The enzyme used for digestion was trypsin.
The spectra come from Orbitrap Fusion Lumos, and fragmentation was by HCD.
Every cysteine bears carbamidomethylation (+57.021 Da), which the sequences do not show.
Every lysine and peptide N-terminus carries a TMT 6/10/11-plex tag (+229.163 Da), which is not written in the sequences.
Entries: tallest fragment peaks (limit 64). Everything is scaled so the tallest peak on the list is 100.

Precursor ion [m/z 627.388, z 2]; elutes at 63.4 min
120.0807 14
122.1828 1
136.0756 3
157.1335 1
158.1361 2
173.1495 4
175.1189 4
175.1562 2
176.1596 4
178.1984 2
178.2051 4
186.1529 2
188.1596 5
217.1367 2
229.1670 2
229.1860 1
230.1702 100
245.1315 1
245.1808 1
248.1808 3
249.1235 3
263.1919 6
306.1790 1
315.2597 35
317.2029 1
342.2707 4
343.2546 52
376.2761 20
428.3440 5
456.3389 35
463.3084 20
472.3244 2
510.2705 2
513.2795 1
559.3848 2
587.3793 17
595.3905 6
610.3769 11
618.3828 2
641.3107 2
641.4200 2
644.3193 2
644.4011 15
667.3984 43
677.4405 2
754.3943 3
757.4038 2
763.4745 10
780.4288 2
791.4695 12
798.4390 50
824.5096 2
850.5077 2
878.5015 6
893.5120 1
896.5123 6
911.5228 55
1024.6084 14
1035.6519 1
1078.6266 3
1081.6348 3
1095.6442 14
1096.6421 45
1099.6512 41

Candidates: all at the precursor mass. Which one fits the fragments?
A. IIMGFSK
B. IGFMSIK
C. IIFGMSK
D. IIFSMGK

Choose A, IIMGFSK. Matched b and y ions per candidate: 12 for A, 4 for B, 8 for C and 6 for D.

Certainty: very high, 99%
Peak labels: imm. F = 120.08, int IM-CO = 217.14, cleaved tag = 230.17, int IM = 245.13, a1 = 315.26, b1 = 343.25, y1 = 376.28, a2 = 428.34, b2 = 456.34, y2 = 463.31, a3 = 559.38, b3 = 587.38, y3 = 610.38, precursor-H2O^2+ = 618.38, b4 = 644.40, y4 = 667.40, a5 = 763.47, y5-H2O = 780.43, b5 = 791.47, y5 = 798.44, a6 = 850.51, b6 = 878.50, y6-H2O = 893.51, y6 = 911.52